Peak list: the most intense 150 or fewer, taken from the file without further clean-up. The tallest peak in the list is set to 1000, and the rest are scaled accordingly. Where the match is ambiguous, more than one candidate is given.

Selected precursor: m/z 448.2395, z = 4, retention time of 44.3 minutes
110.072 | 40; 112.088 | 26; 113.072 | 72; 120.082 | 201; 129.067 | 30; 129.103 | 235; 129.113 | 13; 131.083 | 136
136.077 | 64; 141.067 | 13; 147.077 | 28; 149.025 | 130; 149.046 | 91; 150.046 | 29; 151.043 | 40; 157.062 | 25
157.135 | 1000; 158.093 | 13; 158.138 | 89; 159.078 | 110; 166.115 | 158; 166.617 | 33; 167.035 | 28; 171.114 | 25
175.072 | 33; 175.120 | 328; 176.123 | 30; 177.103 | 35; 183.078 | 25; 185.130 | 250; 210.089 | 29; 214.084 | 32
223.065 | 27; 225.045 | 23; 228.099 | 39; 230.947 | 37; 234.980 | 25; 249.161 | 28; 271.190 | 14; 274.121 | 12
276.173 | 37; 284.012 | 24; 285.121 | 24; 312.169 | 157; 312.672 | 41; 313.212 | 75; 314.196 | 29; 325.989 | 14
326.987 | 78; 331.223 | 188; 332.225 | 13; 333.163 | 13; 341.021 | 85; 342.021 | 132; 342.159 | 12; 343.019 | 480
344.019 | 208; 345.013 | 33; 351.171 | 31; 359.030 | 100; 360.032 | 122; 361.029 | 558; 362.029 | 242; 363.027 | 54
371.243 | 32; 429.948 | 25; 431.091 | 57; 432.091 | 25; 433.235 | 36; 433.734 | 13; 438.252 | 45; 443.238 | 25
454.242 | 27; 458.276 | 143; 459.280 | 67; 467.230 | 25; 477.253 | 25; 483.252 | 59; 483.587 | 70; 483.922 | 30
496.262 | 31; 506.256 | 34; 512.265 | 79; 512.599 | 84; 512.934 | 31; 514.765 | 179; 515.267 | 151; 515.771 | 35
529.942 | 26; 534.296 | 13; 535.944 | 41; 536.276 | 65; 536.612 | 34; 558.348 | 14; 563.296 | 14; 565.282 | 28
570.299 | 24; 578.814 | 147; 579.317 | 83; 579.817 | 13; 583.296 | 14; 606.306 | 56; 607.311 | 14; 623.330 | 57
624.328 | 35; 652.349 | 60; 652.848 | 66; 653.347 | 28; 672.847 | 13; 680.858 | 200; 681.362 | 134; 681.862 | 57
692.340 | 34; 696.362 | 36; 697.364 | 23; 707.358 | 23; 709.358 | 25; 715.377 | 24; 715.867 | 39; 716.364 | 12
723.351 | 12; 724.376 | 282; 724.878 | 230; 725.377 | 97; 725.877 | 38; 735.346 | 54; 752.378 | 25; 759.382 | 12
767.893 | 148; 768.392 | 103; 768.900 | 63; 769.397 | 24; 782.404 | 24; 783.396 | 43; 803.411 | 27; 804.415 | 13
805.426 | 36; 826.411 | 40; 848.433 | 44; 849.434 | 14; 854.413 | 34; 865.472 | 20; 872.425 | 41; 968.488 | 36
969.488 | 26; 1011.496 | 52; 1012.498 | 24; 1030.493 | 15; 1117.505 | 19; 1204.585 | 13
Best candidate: ALASSGFKYLEYERR, 99%
Formula: C81H124N22O24
Share of listed intensity explained: 60%
Taxon: Homo sapiens
Explained peaks: 157.135 is a2+; 175.120 is y1+; 724.376 is y11++; 185.130 is b2+; 724.878 is y11++ isotope; 120.082 is F immonium; 680.858 is y10++; 331.223 is y2+; 514.765 is y7++; 166.115 is y2++; 312.169 is y4++; 515.267 is y7++ isotope; 767.893 is y12++; 578.814 is y8++; 131.083 is int. AS-CO; 681.362 is y10++ isotope; 159.078 is int. AS; 768.392 is y12++ isotope; 725.377 is y11++ 2nd isotope; 158.138 is a2+ isotope; 512.599 is y12+++ isotope; 579.317 is y8++ isotope; 512.265 is y12+++; 313.212 is y2-H2O+; 483.587 is y11+++ isotope; 652.848 is y9++ isotope; 536.276 is y13+++ isotope; 136.077 is Y immonium; 768.900 is y12++ 2nd isotope; 652.349 is y9++; 483.252 is y11+++; 681.862 is y10++ 2nd isotope; 623.330 is y4+; 606.306 is y4-NH3+; 735.346 is y5-NH3+; 1011.496 is y7-NH3+; 848.433 is y6-NH3+; 535.944 is y13+++; 312.672 is y4++ isotope; 715.867 is y11-NH3++; 725.877 is y11++ 3rd isotope; 276.173 is int. FK; 433.235 is y6++; 624.328 is y4+ isotope; 515.771 is y7++ 2nd isotope; 536.612 is y13+++ 2nd isotope; 506.256 is y7-NH3++; 175.072 is int. SS; 166.617 is y2++ isotope; 496.262 is int. GFKY; 512.934 is y12+++ 2nd isotope; 176.123 is y1+ isotope; 483.922 is y11+++ 2nd isotope; 314.196 is y2-NH3+; 653.347 is y9++ 2nd isotope; 147.077 is int. SS-CO; 454.242 is y10+++; 803.411 is y13++; 112.088 is R-NH3 immonium; 443.238 is y3-NH3+; 157.062 is int. SS-H2O; 752.378 is y5+; 1012.498 is y7-NH3+ isotope; 570.299 is y8-NH3++; 715.377 is y11-H2O++; 769.397 is y12++ 3rd isotope; 607.311 is y4-NH3+ isotope; 849.434 is y6-NH3+ isotope; 332.225 is y2+ isotope; 433.734 is y6++ isotope; 129.113 is R immonium; 158.093 is y1-NH3+; 141.067 is int. AS-H2O; 579.817 is y8++ 2nd isotope; 534.296 is int. KYLE; 759.382 is y12-NH3++; 716.364 is y11-NH3++ isotope

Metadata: The sample analysed here came from Homo sapiens. Peptides were produced with trypsin as the protease. MS/MS fragmentation: HCD.